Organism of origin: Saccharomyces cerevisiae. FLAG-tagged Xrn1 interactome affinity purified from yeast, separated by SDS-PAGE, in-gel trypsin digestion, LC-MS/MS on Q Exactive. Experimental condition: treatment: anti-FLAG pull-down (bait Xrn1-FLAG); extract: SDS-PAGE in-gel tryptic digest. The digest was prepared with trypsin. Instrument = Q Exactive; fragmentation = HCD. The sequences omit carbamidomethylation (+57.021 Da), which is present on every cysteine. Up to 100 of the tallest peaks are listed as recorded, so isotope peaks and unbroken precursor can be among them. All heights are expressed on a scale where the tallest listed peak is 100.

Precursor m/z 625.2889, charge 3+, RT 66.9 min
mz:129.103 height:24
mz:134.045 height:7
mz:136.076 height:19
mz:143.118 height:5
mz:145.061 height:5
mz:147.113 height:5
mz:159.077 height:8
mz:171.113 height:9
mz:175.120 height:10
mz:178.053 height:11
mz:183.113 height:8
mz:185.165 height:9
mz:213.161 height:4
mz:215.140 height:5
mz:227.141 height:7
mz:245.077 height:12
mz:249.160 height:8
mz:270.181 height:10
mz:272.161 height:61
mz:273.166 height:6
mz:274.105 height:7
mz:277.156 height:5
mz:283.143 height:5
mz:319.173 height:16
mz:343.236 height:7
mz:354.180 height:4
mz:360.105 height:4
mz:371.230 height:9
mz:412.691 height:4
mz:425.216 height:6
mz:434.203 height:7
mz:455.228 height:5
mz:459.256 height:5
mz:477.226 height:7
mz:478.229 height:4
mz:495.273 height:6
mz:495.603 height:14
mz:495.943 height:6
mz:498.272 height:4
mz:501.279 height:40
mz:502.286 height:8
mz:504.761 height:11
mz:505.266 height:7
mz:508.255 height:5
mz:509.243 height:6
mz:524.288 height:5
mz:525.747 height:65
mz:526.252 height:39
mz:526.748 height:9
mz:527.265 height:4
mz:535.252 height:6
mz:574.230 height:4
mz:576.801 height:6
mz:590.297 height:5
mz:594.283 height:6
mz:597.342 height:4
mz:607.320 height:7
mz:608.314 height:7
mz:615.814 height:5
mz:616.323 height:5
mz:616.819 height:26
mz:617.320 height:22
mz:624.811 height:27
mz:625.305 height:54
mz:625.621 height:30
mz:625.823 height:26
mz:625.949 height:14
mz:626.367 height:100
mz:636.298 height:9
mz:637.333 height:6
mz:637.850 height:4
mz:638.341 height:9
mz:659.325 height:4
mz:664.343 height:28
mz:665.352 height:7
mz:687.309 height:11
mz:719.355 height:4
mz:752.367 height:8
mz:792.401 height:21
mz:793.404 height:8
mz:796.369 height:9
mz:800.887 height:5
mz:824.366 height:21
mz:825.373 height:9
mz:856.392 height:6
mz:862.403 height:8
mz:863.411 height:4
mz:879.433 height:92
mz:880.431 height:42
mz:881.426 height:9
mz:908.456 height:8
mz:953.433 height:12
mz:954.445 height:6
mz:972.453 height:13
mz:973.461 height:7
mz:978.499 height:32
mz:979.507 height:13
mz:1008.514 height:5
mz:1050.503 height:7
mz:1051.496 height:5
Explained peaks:
525.75: y10++
526.25: y10++ 13C
824.37: b7
136.08: Imm-Y
319.17: y3
953.43: y9
687.31: b6
175.12: y1
825.37: b7 13C
636.30: y6
274.11: b3
1050.50: y10
477.23: y9++
434.20: y4
594.28: y11++
954.45: y9 13C
535.25: y5
856.39: y8
145.06: b2
800.89: y14++
719.36: y13++
412.69: b7++
574.23: b5
Peptide matches: {"SGEYHLHPPGYTTN(deam)GSR": "near certain"}
PTMs: deamidation on N14
Formula: C81H116N24O28
Monoisotopic mass: 1872.8391 Da
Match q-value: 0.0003
Source protein: Meiotic sister-chromatid recombination protein 3 (MSC3, Q05812)
Residues: 108-124
Taxon: Saccharomyces cerevisiae